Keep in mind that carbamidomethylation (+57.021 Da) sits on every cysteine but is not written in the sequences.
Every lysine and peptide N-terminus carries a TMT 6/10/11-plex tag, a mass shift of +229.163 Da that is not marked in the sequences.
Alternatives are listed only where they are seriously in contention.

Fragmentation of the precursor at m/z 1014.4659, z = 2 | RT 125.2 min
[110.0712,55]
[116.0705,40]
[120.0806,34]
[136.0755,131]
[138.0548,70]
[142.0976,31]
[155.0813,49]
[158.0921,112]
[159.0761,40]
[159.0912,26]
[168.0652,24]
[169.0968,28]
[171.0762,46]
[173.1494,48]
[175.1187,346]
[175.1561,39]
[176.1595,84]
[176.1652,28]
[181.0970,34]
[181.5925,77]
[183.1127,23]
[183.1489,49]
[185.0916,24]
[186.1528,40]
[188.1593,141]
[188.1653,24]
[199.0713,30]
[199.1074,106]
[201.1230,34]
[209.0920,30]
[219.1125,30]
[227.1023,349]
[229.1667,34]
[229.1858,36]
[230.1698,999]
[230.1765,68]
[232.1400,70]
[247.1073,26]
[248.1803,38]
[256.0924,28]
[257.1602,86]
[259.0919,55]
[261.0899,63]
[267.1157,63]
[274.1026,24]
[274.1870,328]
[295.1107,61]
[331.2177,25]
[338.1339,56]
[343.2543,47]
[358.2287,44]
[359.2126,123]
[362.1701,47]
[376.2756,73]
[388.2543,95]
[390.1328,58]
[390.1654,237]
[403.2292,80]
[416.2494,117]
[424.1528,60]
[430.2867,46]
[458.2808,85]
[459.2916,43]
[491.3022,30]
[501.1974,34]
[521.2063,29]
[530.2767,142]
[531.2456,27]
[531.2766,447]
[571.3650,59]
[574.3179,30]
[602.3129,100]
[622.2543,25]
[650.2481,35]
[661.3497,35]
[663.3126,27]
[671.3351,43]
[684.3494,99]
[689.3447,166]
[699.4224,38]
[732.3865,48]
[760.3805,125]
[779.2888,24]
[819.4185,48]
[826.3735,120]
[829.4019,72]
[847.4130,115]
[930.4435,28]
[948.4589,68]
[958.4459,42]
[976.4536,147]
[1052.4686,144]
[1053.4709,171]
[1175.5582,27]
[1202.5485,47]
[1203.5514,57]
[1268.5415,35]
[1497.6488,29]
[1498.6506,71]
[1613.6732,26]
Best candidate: WDASASEPEYMEEVR - 0.99
Modified residues: only the fixed ones | Molecular formula: C85[13C]4H131N20[15N]O31S | Theoretical neutral mass: 2026.9145 Da | Precursor error: +1.3 ppm | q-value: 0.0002
Interpreted peaks: 136.0755 -> imm(Y) | 158.0921 -> y1-NH3 | 159.0912 -> imm(W) | 175.1187 -> y1 | 230.1698 -> whole tag | 256.0924 -> internal-DAS-H2O | 257.1602 -> y2-NH3 | 274.1026 -> internal-DAS | 274.1870 -> y2 | 388.2543 -> a1 | 390.1328 -> internal-MEE | 390.1654 -> internal-PEY | 403.2292 -> y3 | 416.2494 -> b1 | 424.1528 -> internal-EYM | 521.2063 -> internal-PEYM | 531.2766 -> b2 | 574.3179 -> a3 | 602.3129 -> b3 | 650.2481 -> internal-PEYME | 661.3497 -> a4 | 663.3126 -> y5 | 671.3351 -> b4-H2O | 689.3447 -> b4 | 732.3865 -> a5 | 760.3805 -> b5 | 779.2888 -> internal-PEYMEE | 819.4185 -> a6 | 826.3735 -> y6 | 829.4019 -> b6-H2O | 847.4130 -> b6 | 948.4589 -> a7 | 958.4459 -> b7-H2O | 976.4536 -> b7 | 1052.4686 -> y8 | 1053.4709 -> y8 iso1 | 1202.5485 -> b9 | 1203.5514 -> b9 iso1 | 1268.5415 -> y10 | 1497.6488 -> y13

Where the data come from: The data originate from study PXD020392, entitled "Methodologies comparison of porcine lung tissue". The origin of the sample is Sus scrofa domesticus. Sample conditions: material: lung tissue; tmt mix: control and hydrogen sulfide inhalation lung samples; fraction: fraction 4. The peptides result from digestion with trypsin. The mass spectrometer used was Orbitrap Fusion Lumos, with HCD as the fragmentation method.